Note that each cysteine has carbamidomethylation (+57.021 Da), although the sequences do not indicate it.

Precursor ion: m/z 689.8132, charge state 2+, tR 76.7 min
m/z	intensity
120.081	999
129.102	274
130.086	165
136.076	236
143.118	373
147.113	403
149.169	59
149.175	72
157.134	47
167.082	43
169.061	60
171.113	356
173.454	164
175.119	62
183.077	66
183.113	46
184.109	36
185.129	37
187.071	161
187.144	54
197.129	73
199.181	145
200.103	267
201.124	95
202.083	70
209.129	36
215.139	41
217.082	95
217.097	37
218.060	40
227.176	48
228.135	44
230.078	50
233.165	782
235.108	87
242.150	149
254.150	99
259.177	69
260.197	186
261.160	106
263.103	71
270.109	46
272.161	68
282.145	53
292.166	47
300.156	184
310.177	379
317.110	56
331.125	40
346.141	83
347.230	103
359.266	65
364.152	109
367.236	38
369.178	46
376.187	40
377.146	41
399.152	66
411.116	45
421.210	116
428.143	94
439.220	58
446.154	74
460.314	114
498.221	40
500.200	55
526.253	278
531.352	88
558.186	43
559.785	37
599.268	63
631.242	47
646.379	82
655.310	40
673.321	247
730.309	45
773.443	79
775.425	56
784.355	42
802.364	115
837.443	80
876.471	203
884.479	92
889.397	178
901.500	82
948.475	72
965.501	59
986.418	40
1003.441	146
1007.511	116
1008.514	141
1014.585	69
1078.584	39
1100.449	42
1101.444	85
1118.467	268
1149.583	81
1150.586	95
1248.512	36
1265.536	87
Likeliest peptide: LFDNSEFSEYK
Match confidence: 0.99
Mass error: +2.2 ppm
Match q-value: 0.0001
Source protein: Glutaconyl-CoA decarboxylase subunit alpha (gcdA, D5RC23)
Residues: 328-338
Species: Fusobacterium nucleatum
Precursor neutral mass: 1377.612 Da
Fragment matches:
y1 147.113
y2 310.177
y3 439.220
y4 526.253
y5 673.321
y6 802.364
y7 889.397
y8 1003.441
y9 1118.467
y10 1265.536
b2 261.160
b3 376.187
y1-H2O 129.102
y1-NH3 130.086
y2-H2O 292.166
y3-H2O 421.210
y5-H2O 655.310
y6-H2O 784.355
y8-NH3 986.418
y9-H2O 1100.449
y9-NH3 1101.444
y10-NH3 1248.512
a2 233.165
NS internal 202.083
SE internal 217.082
FS-H2O internal 217.097
DN internal 230.078
FS internal 235.108
FD internal 263.103
DNS internal 317.110
NSE internal 331.125
SEF-H2O internal 346.141
SEF internal 364.152
FDN internal 377.146
DNSE internal 446.154
immonium F 120.081
immonium Y 136.076

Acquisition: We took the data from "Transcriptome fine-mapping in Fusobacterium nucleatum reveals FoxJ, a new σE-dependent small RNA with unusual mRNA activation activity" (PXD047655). This one is from Fusobacterium nucleatum subsp. nucleatum ATCC 23726. Sample details: strain: ATCC 23726; material: cells; genome: NZ_CP028109.1. Protease for the digest: trypsin. Spectra were acquired by HCD fragmentation; the instrument was Orbitrap Fusion.